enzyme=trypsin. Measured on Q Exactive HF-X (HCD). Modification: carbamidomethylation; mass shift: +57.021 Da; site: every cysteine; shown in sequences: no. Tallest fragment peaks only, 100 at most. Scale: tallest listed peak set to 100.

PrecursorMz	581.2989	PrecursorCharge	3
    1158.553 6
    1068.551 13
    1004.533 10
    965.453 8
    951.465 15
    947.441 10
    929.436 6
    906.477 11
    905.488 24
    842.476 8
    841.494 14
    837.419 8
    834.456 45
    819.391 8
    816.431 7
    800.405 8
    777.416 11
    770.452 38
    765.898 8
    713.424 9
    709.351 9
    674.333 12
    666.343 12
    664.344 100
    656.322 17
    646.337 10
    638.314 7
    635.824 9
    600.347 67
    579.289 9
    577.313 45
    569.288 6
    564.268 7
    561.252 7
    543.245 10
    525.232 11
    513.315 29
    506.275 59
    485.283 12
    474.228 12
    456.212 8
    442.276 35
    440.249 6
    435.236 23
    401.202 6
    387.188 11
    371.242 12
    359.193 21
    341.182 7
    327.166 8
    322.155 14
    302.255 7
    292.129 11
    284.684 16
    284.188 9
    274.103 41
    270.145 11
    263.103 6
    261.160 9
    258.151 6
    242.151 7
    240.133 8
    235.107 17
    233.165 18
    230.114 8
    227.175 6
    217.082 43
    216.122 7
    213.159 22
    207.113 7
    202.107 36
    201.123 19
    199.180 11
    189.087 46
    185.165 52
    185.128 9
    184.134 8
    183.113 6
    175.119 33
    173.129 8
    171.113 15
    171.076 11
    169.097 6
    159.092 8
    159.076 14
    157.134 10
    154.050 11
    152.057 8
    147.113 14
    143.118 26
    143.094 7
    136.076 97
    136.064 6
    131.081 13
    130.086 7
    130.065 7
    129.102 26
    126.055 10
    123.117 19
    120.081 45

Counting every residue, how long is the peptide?
17 amino acid residues.

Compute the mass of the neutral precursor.
A neutral mass of 1740.875 Da follows from (m/z − 1.00728) × 3.

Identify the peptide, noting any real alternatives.
SEGISSIYAGLSAAIM(+15.99)R
Certainty: 99%
Other possibilities: none found

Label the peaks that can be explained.
175.119 y1 | 322.155 y2 | 435.236 y3 | 506.275 y4 | 577.313 y5 | 664.344 y6 | 834.456 y8 | 905.488 y9 | 1068.551 y10 | 217.082 b2 | 274.103 b3 | 387.188 b4 | 561.252 b6 | 674.333 b7 | 965.453 b10 | 371.242 y3-64 | 442.276 y4-64 | 513.315 y5-64 | 600.347 y6-64 | 646.337 y6-18 | 770.452 y8-64 | 816.431 y8-18 | 841.494 y9-64 | 456.212 b5-18 | 543.245 b6-18 | 656.322 b7-18 | 819.391 b8-18 | 947.441 b10-18 | 189.087 a2 | 359.193 a4 | 131.081 internal SA-28 | 143.118 internal GI-28 | 157.134 internal AI-28 | 159.076 internal SA | 171.113 internal GI | 173.129 internal IS-28 | 183.113 internal IS-18 | 185.128 internal AI | 201.123 internal IS | 207.113 internal YA-28 | 230.114 internal SAA | 235.107 internal YA | 242.151 internal AGL | 292.129 internal YAG | 136.076 immonium Y

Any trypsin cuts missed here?
Zero missed sites.

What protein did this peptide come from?
Oxoglutarate/malate translocator (Esi_0206_0009, D8LI74), residues 59 to 75.